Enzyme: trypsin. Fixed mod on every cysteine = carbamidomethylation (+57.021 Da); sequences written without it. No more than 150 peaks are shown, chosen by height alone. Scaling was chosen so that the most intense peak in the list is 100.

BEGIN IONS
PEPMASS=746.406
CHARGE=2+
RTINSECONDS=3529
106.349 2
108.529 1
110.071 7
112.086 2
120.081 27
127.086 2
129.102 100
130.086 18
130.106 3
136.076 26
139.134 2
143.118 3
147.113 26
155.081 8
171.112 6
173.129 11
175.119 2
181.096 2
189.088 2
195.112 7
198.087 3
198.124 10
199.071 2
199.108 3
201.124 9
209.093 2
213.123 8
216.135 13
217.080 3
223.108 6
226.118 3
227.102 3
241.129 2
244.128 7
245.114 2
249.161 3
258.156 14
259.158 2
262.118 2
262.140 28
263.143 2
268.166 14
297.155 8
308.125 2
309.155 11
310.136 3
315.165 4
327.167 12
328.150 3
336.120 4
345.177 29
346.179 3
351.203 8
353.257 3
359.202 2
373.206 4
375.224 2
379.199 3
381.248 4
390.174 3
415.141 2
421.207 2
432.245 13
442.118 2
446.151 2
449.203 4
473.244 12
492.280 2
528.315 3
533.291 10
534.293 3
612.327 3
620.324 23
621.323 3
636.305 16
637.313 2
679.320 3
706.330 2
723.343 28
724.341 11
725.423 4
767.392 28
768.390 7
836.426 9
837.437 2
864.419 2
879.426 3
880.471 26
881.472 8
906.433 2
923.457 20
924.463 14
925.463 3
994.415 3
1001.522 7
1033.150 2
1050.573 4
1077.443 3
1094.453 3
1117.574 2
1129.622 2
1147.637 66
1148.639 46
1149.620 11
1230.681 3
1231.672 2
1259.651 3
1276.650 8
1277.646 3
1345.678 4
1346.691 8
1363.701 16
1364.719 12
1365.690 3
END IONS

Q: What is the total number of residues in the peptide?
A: Its length is 14 residues.

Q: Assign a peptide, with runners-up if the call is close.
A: KSEPGLLFSTGLDK
Reliability: 0.99

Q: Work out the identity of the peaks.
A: y1-H2O 129.102, y11 1147.637, y11 isotope 1148.639, b3 345.177, y2 262.140, y7 767.392, imm F 120.081, y8 880.471, y1 147.113, y6 620.324, y1-NH3 130.086, y13 1363.701, internal PGL 268.166, b2 216.135, y4 432.245, b3-H2O 327.167, y5 533.291, b2-H2O 198.124, y8 isotope 881.472, y13-NH3 1346.691, internal PG 155.081, y7 isotope 768.390, y2-H2O 244.128, internal GL 171.112, b7 725.423, y10 1050.573, b13 1345.678, internal PGLL 381.248, y6 isotope 621.323, b3-NH3 328.150, internal PGLLF 528.315, internal EP 227.102, b12 1230.681, b3 isotope 346.179, b6 612.327, internal GL-CO 143.118, internal SE 217.080, y12-NH3 1259.651, b2-NH3 199.108, y1-H2O isotope 130.106, y5 isotope 534.293, y2 isotope 263.143, y2-NH3 245.114, internal EP-H2O 209.093, b11 1117.574, internal SE-H2O 199.071, y11-H2O 1129.622, y3 375.224, internal ST 189.088, internal PG-CO 127.086

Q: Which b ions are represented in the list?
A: b2, b3, b6, b7, b11, b12 and b13.

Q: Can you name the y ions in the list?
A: y1, y2, y3, y4, y5, y6, y7, y8, y10, y11 and y13.

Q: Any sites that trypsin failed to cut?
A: The enzyme failed to cut after K1, giving a count of 1.

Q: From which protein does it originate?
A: Neuraminyllactose-binding hemagglutinin (hpaA, Q48264, Helicobacter pylori), residues 140 to 153 (shared; other genes: 29).